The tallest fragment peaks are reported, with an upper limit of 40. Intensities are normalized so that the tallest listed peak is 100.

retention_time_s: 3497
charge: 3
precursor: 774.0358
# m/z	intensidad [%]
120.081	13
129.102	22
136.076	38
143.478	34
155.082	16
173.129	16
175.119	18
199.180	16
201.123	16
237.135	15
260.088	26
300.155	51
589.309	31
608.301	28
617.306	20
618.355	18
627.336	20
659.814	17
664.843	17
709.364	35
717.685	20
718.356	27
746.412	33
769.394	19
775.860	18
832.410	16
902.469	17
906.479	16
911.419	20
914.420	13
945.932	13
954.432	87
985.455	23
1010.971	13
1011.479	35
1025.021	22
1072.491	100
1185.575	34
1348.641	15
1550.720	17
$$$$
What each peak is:
1072.491 y10
954.432 y17 2+
300.155 b3
136.076 immonium Y
1185.575 y11
985.455 y9
129.102 y1-H2O
1348.641 y12
914.420 y8
1010.971 y18 2+
Possible identities:
1. ADLLSD[Carbamidomethyl]VSNYISADDTAHDLK	0.35

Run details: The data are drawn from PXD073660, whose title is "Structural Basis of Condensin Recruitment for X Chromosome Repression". The sample was obtained from Caenorhabditis elegans. The sample: treatment: BS3 cross-linking; dose: 0.5 mM BS3; extract: in-gel trypsin digest of cross-linked bands. Enzymatic digestion was performed using trypsin. Spectrometer: Orbitrap Ascend.